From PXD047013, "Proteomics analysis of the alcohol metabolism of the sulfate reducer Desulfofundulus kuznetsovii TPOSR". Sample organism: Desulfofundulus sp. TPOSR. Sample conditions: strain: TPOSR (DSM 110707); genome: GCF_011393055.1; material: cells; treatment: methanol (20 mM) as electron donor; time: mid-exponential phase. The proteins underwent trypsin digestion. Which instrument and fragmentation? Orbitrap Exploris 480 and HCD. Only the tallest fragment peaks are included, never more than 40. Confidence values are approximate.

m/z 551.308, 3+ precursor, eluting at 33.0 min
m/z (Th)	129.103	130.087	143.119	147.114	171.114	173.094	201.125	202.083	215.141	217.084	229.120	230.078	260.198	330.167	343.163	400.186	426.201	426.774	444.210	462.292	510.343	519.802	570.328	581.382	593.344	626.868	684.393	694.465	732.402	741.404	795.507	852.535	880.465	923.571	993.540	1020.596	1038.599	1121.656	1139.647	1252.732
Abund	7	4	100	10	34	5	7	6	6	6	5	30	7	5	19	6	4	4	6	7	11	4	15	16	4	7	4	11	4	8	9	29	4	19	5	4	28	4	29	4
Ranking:
1) AVNDLTDAGTLAHLLK 0.99
Formula: C72H122N20O24; Monoisotopic mass: 1650.8941 Da; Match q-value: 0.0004; Protein match: Glyceraldehyde-3-phosphate dehydrogenase (SAMN02745219_00963, A0A1M6DLS5); Position in protein: 31-46; Measured neutral mass: 1650.902 Da; Peptide ends: one end was not made by the enzyme; Order not shown by the fragments: A1-V2, N3-D4, H13-L14
Peak assignments:
ion	m/z
a(2)	143.119
b(2)	171.114
int ND	230.078
y(11)	1139.647
y(8)	852.535
y(10)	1038.599
y(9)	923.571
int NDL	343.163
y(5)	581.382
y(11)++	570.328
y(6)	694.465
y(4)	510.343
y(1)	147.114
y(7)	795.507
y(14)++	741.404
y(1)-H2O	129.103
y(12)++	626.868
y(2)	260.198
y(9)++	462.292
int DL-CO	201.125
b(4)	400.186
int NDLT	444.210
int LT	215.141
int ND-CO	202.083
int TD	217.084
int DLT	330.167
int DL	229.120
y(12)	1252.732
y(14)-H2O++	732.402
y(10)-H2O	1020.596
y(10)++	519.802
y(8)++	426.774
y(1)-NH3	130.087